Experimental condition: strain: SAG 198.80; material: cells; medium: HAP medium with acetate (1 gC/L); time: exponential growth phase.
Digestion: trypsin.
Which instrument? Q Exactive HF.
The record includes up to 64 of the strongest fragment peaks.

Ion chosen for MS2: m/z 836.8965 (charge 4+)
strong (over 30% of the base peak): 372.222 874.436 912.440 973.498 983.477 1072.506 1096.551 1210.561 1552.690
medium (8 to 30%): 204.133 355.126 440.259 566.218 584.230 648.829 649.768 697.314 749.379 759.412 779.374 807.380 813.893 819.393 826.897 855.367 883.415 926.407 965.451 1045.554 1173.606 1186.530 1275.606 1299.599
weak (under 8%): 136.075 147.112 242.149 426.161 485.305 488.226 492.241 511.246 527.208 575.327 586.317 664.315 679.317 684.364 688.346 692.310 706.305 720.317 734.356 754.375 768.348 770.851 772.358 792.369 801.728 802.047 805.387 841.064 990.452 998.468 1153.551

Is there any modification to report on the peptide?
Yes. Reportable: trioxidation on C29.

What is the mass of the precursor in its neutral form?
3343.557 Da, where the mass equals 4 times (m/z − 1.00728).

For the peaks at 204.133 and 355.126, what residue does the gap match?
The peaks are 150.993 apart, matching cysteine (C) with trioxidation with residue mass 150.994.

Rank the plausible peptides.
KSQIEYYALLSGSSVHHYAGNNVELGTAC(triox)GK
How sure: probable

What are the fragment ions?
[(136.075, "imm. Y"), (147.112, "y1"), (204.133, "y2"), (242.149, "int QI"), (355.126, "y3"), (426.161, "y4"), (492.241, "b8²⁺"), (527.208, "y5"), (566.218, "y6-H2O"), (584.230, "y6"), (586.317, "b5"), (697.314, "y7"), (749.379, "b6"), (807.380, "b22³⁺"), (883.415, "b24³⁺"), (912.440, "b7"), (983.477, "b8"), (1096.551, "b9"), (1153.551, "b21²⁺"), (1210.561, "b22²⁺")]

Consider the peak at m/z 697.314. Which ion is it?
m/z 697.314: y7, the last 7 residues (LGTACGK), charge 1+.

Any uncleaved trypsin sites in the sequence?
1 altogether: after K1.